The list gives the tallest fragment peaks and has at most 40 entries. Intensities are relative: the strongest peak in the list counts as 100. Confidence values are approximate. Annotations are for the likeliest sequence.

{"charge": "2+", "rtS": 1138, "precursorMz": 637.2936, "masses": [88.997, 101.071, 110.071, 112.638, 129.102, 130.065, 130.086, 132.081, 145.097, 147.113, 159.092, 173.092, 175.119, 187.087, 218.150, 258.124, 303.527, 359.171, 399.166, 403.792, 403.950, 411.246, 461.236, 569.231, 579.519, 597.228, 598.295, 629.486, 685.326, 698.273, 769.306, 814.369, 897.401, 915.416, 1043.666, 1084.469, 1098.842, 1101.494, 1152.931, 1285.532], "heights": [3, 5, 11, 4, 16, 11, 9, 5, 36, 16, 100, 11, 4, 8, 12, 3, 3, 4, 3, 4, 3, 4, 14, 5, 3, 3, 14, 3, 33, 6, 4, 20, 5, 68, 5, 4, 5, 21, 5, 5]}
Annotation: 147.113 [y1] | 218.150 [y2] | 461.236 [y4] | 598.295 [y5] | 685.326 [y6] | 814.369 [y7] | 915.416 [y8] | 1101.494 [y9] | 173.092 [b2] | 359.171 [b3] | 129.102 [y1-H2O] | 130.086 [y1-NH3] | 897.401 [y8-H2O] | 1084.469 [y9-NH3] | 145.097 [a2] | 258.124 [int. AW] | 110.071 [H immonium] | 159.092 [W immonium]
Peptide call: TAWTESHNEAK [99%]
Modified residues: none
Elemental formula: C54H80N16O20
Calculated mass: 1272.5735 Da
Error: -0.7 ppm
Backbone bonds with an ion: 8 of 10
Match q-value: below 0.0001
Measured neutral mass: 1272.573 Da

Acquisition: The sample under study is from Schistosoma mansoni. The sample: material: esophageal fragment; time: adult, 45 days after mouse infection. For digestion, trypsin was used.